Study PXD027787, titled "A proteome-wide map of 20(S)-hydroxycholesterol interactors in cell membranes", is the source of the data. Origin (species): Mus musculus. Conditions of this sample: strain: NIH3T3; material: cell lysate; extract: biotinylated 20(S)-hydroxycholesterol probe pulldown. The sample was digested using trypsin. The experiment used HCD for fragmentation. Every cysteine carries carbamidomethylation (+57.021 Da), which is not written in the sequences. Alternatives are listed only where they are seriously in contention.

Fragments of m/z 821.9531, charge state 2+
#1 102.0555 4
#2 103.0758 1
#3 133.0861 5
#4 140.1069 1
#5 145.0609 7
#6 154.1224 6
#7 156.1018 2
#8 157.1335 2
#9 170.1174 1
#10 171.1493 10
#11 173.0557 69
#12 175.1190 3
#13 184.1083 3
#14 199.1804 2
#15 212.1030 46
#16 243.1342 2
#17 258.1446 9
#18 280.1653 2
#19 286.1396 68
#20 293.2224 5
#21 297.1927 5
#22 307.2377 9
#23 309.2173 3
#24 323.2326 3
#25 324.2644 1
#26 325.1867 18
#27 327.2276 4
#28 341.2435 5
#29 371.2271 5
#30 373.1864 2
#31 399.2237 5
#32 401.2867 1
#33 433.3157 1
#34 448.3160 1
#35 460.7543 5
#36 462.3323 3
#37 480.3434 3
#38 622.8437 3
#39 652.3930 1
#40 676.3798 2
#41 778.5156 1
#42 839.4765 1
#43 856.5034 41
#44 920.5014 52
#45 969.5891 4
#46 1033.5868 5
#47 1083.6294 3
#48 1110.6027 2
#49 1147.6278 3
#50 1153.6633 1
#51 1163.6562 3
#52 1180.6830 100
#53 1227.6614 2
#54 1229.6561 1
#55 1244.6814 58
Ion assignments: 1180.6830 = y10-CH4SO; 173.0557 = b1; 286.1396 = b2; 1244.6814 = y10; 920.5014 = y7; 212.1030 = PN internal; 856.5034 = y7-CH4SO; 325.1867 = IPN internal; 258.1446 = a2; 145.0609 = a1; 460.7543 = y7^2; 1033.5868 = y8; 399.2237 = b3; 371.2271 = a3; 969.5891 = y8-CH4SO; 102.0555 = immonium E; 1083.6294 = y9-CH4SO; 622.8437 = y10^2; 184.1083 = PN-CO internal; 175.1190 = y1; 1147.6278 = y9; 1227.6614 = y10-NH3; 373.1864 = PFQ internal; 676.3798 = y5; 401.2867 = y3
Best hit: (+43.01)-ELIPNIPFQM(+15.99)LLR, 0.90
Modified residues: carbamylation on the N-terminus and oxidation on M10; Error: +0.2 ppm; Precursor neutral mass: 1641.892 Da